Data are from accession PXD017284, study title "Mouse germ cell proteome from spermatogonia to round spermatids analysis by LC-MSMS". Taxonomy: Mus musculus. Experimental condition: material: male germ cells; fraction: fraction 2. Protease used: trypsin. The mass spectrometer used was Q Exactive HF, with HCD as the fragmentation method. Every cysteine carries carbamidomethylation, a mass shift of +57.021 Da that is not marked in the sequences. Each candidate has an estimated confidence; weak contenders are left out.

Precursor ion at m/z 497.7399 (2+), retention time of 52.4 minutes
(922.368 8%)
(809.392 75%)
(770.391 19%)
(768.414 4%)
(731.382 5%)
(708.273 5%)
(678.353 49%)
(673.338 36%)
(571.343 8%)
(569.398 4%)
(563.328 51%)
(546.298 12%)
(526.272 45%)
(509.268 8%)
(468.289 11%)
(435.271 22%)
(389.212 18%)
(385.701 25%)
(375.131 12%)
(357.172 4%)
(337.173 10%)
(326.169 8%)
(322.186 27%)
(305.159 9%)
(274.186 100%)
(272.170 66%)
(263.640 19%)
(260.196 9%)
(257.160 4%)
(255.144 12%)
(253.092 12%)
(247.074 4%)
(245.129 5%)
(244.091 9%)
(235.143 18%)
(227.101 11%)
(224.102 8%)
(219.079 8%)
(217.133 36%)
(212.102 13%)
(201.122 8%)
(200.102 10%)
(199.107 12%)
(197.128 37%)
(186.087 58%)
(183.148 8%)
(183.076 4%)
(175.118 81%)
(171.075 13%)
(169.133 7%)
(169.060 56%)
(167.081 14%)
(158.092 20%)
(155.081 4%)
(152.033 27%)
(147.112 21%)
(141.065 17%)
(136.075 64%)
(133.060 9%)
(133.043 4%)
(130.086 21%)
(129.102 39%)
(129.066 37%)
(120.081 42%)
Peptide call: GQMDQLFR, 99%
Modifications: none | Molecular formula: C42H67N13O13S | Precursor error: -5.0 ppm | Share of listed intensity explained: 36% | Bond coverage: 6 of 7 | Taxon: Mus musculus | Order not shown by the fragments: G1-Q2
Annotated peaks: 120.081 -> F immonium, 158.092 -> a2, 169.060 -> b2-NH3, 175.118 -> y1, 186.087 -> b2, 305.159 -> y2-NH3, 322.186 -> y2, 375.131 -> internal QMD, 435.271 -> y3, 546.298 -> y4-NH3, 563.328 -> y4, 678.353 -> y5, 809.392 -> y6